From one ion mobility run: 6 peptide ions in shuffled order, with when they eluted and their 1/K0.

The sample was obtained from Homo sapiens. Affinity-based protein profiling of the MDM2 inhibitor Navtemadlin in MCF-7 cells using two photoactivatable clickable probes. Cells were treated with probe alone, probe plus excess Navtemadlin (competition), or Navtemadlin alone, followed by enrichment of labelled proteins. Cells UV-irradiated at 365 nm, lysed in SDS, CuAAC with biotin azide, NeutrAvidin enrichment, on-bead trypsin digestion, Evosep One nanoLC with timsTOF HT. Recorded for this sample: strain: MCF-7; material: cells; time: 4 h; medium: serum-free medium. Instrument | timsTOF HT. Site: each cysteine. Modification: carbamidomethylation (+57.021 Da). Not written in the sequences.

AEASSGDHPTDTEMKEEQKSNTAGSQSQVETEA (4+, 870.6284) RT 4.9 min; 1/K0 = 0.917
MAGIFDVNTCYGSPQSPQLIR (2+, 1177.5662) RT 17.0 min; 1/K0 = 1.229
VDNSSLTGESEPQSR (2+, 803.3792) RT 10.9 min; 1/K0 = 0.972
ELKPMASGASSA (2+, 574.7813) RT 5.5 min; 1/K0 = 0.871
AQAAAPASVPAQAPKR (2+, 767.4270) RT 4.7 min; 1/K0 = 1.027
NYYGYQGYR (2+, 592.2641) RT 7.0 min; 1/K0 = 0.859